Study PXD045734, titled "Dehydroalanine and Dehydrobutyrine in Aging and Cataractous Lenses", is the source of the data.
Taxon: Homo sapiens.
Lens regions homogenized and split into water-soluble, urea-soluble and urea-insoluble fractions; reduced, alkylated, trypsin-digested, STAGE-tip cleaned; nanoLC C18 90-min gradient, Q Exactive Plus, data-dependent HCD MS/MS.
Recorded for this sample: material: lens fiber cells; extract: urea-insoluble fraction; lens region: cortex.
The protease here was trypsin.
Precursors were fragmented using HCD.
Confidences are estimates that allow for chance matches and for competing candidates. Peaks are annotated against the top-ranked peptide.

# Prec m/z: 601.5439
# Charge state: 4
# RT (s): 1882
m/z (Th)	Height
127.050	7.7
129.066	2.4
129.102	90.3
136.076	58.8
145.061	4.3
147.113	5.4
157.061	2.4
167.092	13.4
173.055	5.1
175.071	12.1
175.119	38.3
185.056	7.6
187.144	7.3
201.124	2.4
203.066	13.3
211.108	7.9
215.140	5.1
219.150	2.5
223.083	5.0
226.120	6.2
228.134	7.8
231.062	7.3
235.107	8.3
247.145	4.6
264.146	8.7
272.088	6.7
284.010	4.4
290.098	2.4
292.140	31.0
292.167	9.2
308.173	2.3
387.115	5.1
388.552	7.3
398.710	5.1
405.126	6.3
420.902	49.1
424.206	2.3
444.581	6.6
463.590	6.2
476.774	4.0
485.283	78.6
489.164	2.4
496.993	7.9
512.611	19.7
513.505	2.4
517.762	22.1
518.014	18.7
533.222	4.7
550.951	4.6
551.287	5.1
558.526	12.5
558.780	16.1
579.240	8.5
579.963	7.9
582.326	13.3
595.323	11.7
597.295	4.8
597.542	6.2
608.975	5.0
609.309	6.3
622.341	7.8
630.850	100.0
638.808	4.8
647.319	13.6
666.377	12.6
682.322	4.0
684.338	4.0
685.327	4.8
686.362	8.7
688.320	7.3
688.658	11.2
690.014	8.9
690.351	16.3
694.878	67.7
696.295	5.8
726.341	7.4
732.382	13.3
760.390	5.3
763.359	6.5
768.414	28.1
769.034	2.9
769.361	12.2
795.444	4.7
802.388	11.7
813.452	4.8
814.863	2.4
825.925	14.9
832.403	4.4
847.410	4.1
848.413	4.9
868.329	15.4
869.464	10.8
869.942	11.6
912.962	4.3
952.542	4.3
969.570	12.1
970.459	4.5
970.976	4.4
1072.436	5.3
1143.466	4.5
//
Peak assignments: 630.850 y10 2+, 485.283 y8 2+, 694.878 y12 2+, 136.076 imm. Y, 420.902 y10 3+, 175.119 y1, 292.140 internal PH(+57.02), 768.414 y13 2+, 517.762 y18 4+, 512.611 y13 3+, 518.014 y18 4+ M+1, 690.351 y18 3+ M+1, 558.780 y19 4+ M+1, 868.329 b8, 825.925 y14 2+, 647.319 y17 3+, 582.326 y9 2+, 203.066 internal DS, 666.377 y11 2+, 558.526 y19 4+, 969.570 y8, 175.071 internal SS, 292.167 internal YK, 690.014 y18 3+, 264.146 internal PH(+57.02)-CO, 686.362 y12-NH3 2+, 579.240 b5, 579.963 y15 3+, 622.341 y10-NH3 2+, 228.134 internal QV, 185.056 internal DS-H2O, 388.552 y9 3+, 272.088 internal DSS-H2O, 444.581 y11 3+, 405.126 internal DSSD, 609.309 y16 3+ M+1, 226.120 internal PQ, 463.590 y12 3+, 1072.436 b10, 551.287 y14 3+ M+1, 173.055 b2, 608.975 y16 3+, 550.951 y14 3+, 1143.466 b11, 970.459 y17 2+, 952.542 y8-NH3, 912.962 y16 2+, 145.061 a2, 476.774 y8-NH3 2+, 157.061 internal SS-H2O, 290.098 internal DSS, 129.066 internal GA
ID: GDYKDSSDFGAPH(+57.02)PQVQSVRR, strong
Chemical formula: C102H155N33O35
Mass error: +4.2 ppm
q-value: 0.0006
Order taken from the database: G1-D2, P14-R20